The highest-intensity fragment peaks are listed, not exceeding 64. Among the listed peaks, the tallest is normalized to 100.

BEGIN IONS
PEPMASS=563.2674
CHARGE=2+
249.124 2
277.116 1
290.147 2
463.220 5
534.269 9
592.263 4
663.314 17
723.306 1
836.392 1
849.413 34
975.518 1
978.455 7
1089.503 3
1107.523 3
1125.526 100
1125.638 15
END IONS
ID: FEK(cm)EMIDR [75%]
Fragment ions: {"a2": 249.124, "b2": 277.116, "y2": 290.147, "b3": 463.220, "y4": 534.269, "b4": 592.263, "y5": 663.314, "b5": 723.306, "b6": 836.392, "y6": 849.413, "y7": 978.455, "precursor": 1125.526}

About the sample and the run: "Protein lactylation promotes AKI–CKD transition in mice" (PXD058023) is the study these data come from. The sample under study is from Mus musculus. Experimental condition: material: kidney. Digestion: trypsin. Data acquired on timsTOF Pro. Note that fragments of known charge are reported as if singly charged.